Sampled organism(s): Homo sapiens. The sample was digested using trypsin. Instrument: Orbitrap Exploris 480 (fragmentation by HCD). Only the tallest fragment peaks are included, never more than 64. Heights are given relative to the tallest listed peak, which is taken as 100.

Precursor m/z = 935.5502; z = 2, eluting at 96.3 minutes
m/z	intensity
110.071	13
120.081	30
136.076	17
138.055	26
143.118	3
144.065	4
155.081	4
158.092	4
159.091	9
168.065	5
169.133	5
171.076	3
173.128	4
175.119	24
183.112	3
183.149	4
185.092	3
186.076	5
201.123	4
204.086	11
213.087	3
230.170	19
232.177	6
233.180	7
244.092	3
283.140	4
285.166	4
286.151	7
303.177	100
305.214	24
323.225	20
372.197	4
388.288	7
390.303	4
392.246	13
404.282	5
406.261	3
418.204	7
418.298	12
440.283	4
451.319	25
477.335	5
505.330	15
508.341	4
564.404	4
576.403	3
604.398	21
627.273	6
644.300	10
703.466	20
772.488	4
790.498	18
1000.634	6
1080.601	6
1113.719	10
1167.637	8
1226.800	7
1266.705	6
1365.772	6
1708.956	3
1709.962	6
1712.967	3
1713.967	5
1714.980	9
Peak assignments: 175.119 y1 +R; 303.177 y2 +Q; 418.204 y3 +N(deam); 644.300 y5 +PE; 1080.601 y9; 1167.637 y10 +S; 1266.705 y11 +V; 1365.772 y12 +V; 392.246 b1 +(tmtpro)-S; 505.330 b2 +I; 604.398 b3 +V; 703.466 b4 +V; 790.498 b5 +S; 1000.634 b7 +PI; 1113.719 b8 +L; 1226.800 b9 +I; 158.092 y1-NH3; 285.166 y2-H2O; 286.151 y2-NH3; 627.273 y5-NH3; 772.488 b5-H2O; 477.335 a2; 576.403 a3; 185.092 SP internal; 244.092 N(deam)Q internal; 305.214 tag ion
Sequence: (tmtpro)-SIVVSPILIPEN(deam)QR
ID confidence: 0.99
Other contenders: none
PTMs: a TMTpro tag on the N-terminus and deamidation on N12
Precursor mass error: -2.0 ppm
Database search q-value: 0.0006
Source protein: Cadherin-13 (CDH13, P55290)
Residues: 139-152